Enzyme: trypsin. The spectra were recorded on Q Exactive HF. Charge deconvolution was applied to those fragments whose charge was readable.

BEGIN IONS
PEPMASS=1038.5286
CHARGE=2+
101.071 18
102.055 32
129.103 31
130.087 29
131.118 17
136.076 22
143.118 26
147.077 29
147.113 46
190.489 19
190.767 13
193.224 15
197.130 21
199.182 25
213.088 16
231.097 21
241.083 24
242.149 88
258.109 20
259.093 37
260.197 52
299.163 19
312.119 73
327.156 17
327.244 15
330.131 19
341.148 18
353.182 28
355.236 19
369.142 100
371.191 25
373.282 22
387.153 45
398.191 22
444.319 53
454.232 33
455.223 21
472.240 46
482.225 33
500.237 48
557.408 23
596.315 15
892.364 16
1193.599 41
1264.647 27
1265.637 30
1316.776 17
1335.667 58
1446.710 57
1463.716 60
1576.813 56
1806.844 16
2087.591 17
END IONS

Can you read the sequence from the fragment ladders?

Precursor m/z = 1038.5286, charge = 2+, neutral mass = 2075.043 Da.

y ions read from the C-terminal end; the starting point is water plus a proton (19.018):
y1 147.113: +128.095 = K
y2 260.197: +113.084 = L/I
y3 373.282: +113.085 = L/I
y4 444.319: +71.037 = A
y5 557.408: +113.089 = L/I
y? 1193.599: +636.191 = residues not identified by this step
y? 1264.647: +71.048 = A
y? 1335.667: +71.020 = A
y? 1576.813: +241.146 = a gap (could be L/I + Q, in either order)
From the final y ion to the full peptide (MH+): 499.24 = residues not identified by this step

b series, read from the N-terminus, beginning at a proton (1.007):
b2 259.093: +258.086 = possibly E + E
b3 330.131: +71.038 = A
b4 387.153: +57.022 = G
b5 500.237: +113.084 = L/I

Combined: {258.086}AGL{241.146}AA{636.191}LALLK. These steps give only the mass of each gap. L stands for leucine or isoleucine, which have the same mass.

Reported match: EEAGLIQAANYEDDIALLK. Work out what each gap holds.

Gap 258.086 -> EE (258.085)
Gap 241.146 -> IQ (241.143)
Gap 636.191 -> NYEDD (636.203)
The peptide's calculated mass is 2075.042 Da.

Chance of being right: 99%
Labelled peaks: imm(Q) (101.071) | a1 (102.055) | y1-H2O (129.103) | y1-NH3 (130.087) | imm(Y) (136.076) | y1 (147.113) | a2 (231.097) | b2-H2O (241.083) | int(IQ) (242.149) | int(EAG) (258.109) | b2 (259.093) | y2 (260.197) | b3-H2O (312.119) | b3 (330.131) | int(LIQ) (355.236) | b4-H2O (369.142) | int(EAGL) (371.191) | y3 (373.282) | b4 (387.153) | y4 (444.319) | a5 (472.240) | b5-H2O (482.225) | b5 (500.237) | y5 (557.408) | y10 (1193.599) | y11 (1264.647) | y12 (1335.667) | y13-NH3 (1446.710) | y14 (1576.813)